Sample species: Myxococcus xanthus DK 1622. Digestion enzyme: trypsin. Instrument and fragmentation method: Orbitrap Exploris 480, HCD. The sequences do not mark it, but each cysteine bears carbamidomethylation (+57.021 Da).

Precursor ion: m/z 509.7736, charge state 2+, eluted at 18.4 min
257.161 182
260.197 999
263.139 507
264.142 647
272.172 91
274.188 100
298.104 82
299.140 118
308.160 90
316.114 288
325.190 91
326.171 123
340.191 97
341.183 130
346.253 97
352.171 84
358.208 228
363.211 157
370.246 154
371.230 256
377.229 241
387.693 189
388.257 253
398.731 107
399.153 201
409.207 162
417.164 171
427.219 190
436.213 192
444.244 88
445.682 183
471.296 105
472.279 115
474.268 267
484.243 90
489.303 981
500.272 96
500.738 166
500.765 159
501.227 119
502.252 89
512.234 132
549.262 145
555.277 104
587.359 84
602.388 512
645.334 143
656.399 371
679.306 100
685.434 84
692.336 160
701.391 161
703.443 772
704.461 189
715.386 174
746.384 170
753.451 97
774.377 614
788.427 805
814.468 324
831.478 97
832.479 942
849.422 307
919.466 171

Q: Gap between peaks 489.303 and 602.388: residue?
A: Measured gap 113.085 versus residue mass 113.084: a match to leucine or isoleucine (L/I).

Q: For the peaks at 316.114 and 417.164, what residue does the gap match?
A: Measured gap 101.050 versus residue mass 101.048: a match to threonine (T).

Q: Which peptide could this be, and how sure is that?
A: GEETLTQKL (near certain)

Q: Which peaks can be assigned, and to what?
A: y2 at 260.197, y4 at 489.303, y7 at 832.479, y5 at 602.388, y7-H2O at 814.468, b3 at 316.114, y3-NH3 at 371.230, y3 at 388.257, int TQK at 358.208, b4-H2O at 399.153, int QK at 257.161, b4 at 417.164, prec-H2O 2+ at 500.765, y3-H2O at 370.246, b5-H2O at 512.234, y4-NH3 at 472.279, y4-H2O at 471.296, int TLTQ at 444.244, b3-H2O at 298.104

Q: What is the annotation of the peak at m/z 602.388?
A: The peak at m/z 602.388 is the ion y5, which here means the last 5 residues (LTQKL), charge 1+.

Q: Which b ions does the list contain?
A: b3 and b4.